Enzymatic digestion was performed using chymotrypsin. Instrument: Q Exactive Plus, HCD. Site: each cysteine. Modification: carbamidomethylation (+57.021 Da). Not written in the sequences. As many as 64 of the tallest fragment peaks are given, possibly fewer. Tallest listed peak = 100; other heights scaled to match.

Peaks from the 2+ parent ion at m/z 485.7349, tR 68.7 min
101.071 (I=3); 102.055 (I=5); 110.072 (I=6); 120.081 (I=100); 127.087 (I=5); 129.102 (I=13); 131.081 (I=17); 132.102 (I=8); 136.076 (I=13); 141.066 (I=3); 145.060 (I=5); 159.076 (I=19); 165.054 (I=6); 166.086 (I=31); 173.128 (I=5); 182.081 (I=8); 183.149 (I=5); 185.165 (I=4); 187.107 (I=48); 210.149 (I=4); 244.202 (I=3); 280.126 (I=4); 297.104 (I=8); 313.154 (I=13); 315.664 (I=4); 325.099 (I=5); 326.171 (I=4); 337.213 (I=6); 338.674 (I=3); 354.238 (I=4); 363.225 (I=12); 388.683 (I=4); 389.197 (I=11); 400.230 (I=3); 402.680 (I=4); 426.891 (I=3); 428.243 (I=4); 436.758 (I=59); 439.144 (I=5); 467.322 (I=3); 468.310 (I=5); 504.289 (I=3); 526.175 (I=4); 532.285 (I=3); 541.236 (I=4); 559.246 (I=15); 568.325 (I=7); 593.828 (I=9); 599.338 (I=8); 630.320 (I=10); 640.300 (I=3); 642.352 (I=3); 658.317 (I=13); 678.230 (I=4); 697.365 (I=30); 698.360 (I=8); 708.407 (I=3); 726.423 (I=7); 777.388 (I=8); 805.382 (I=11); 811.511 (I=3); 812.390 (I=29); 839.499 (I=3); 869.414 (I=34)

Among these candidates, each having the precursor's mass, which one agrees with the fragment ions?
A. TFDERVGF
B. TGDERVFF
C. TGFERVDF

B
Matched b and y ions per candidate: 3 for A, 11 for B and 5 for C.

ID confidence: very high, 99%
Fragment matches: 166.086 y1; 313.154 y2; 568.325 y4; 697.365 y5; 812.390 y6; 869.414 y7; 159.076 b2; 559.246 b5; 280.126 b5++; 658.317 b6; 805.382 b7; 141.066 b2-H2O; 541.236 b5-H2O; 640.300 b6-H2O; 131.081 a2; 630.320 a6; 777.388 a7; 532.285 internal ERVF; 102.055 immonium E; 120.081 immonium F